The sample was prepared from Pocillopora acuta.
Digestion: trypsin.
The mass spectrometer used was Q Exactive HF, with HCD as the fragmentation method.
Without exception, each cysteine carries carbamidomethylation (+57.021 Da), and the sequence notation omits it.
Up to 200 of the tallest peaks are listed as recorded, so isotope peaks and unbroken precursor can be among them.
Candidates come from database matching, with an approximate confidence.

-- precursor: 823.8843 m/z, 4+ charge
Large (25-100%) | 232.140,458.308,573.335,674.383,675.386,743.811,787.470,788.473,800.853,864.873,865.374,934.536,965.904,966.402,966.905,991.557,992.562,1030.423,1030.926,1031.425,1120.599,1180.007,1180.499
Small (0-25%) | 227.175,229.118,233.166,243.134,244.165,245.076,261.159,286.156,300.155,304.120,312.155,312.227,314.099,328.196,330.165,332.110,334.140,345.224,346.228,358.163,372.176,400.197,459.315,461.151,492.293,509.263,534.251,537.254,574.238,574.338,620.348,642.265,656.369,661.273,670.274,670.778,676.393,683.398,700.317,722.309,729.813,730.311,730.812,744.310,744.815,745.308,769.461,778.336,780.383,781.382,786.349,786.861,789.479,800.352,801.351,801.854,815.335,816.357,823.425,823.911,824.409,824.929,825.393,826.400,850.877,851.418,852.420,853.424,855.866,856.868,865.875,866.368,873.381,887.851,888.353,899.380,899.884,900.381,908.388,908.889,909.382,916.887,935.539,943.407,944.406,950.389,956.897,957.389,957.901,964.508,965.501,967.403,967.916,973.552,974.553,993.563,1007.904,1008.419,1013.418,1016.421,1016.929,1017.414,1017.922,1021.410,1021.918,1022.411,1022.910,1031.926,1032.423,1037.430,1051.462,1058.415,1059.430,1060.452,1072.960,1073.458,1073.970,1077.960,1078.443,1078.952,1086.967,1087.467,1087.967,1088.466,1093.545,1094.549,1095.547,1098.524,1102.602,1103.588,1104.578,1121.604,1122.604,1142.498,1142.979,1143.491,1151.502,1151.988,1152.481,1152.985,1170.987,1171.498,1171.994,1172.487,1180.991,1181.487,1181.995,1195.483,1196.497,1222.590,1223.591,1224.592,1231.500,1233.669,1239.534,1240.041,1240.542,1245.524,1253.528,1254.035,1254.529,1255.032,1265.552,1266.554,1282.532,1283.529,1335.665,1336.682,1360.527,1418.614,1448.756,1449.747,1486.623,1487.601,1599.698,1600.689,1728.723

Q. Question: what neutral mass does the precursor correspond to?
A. 3291.508 Da, the result of (m/z minus 1.00728) times 4.

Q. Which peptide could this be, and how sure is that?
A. VWNHYDQDHSGFIESDELEGFLTDLLGR [very strong]

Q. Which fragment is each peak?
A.
227.175	LL internal
229.118	DL internal
232.140	y2
233.166	FI-CO internal
243.134	IE internal
245.076	DE internal
261.159	FI internal
286.156	b2
300.155	LEG internal
312.155	IES-H2O internal
314.099	ESD-H2O internal
328.196	y3-NH3
330.165	IES internal
332.110	ESD internal
334.140	EGF internal
345.224	y3
346.228	y3 M+1
358.163	DEL internal
372.176	ELE internal
400.197	b3
458.308	y4
459.315	y4 M+1
461.151	ESDE internal
509.263	a4
537.254	b4
573.335	y5
574.338	y5 M+1
656.369	y6-H2O
661.273	b11-H2O(2+)
670.274	b11(2+)
670.778	b11(2+) M+1
674.383	y6
675.386	y6 M+1
676.393	y6 M+2
700.317	b5
743.811	b12(2+)
744.310	b12(2+) M+1
744.815	b12(2+) M+2
769.461	y7-H2O
787.470	y7
788.473	y7 M+1
789.479	y7 M+2
800.352	b13(2+)
800.853	b13(2+) M+1
801.351	b13(2+) M+2
801.854	b13(2+) M+3
855.866	b14-H2O(2+)
864.873	b14(2+)
865.374	b14(2+) M+1
865.875	b14(2+) M+2
899.380	b15-H2O(2+)
899.884	b15-H2O(2+) M+1
900.381	b15-H2O(2+) M+2
908.388	b15(2+)
908.889	b15(2+) M+1
934.536	y8
935.539	y8 M+1
943.407	b7
944.406	b7 M+1
956.897	b16-H2O(2+)
965.904	b16(2+)
966.402	b16(2+) M+1
966.905	b16(2+) M+2
967.403	b16(2+) M+3
973.552	y9-H2O
974.553	y9-H2O M+1
991.557	y9
992.562	y9 M+1
993.563	y9 M+2
1021.410	b17-H2O(2+)
1021.918	b17-H2O(2+) M+1
1022.411	b17-H2O(2+) M+2
1022.910	b17-H2O(2+) M+3
1030.423	b17(2+)
1030.926	b17(2+) M+1
1031.425	b17(2+) M+2
1031.926	b17(2+) M+3
1077.960	b18-H2O(2+)
1078.443	b18-NH3(2+)
1078.952	b18-NH3(2+) M+1
1086.967	b18(2+)
1087.467	b18(2+) M+1
1087.967	b18(2+) M+2
1088.466	b18(2+) M+3
1120.599	y10
1121.604	y10 M+1
1122.604	y10 M+2
1142.979	b19-NH3(2+)
1170.987	b20-H2O(2+)
1171.498	b20-H2O(2+) M+1
1171.994	b20-H2O(2+) M+2
1172.487	b20-H2O(2+) M+3
1180.007	b20(2+)
1180.499	b20(2+) M+1
1180.991	b20(2+) M+2
1181.487	b20(2+) M+3
1195.483	b9
1253.528	b21(2+)
1254.035	b21(2+) M+1
1254.529	a10
1282.532	b10
1283.529	b10 M+1
1486.623	b12
1599.698	b13
1600.689	b13 M+1
1728.723	b14

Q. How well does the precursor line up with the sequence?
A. The theoretical m/z is 823.8850, which gives an error of -0.8 ppm.

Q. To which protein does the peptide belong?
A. EF-hand domain-containing protein (pdam_00009127, A0A3M6U8J2, Pocillopora damicornis), residues 118 to 145 (other genes whose proteins hold it: 1).

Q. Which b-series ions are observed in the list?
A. b2, b3, b4, b5, b7, b9, b10, b11, b12, b13, b14, b15, b16, b17, b18, b20 and b21.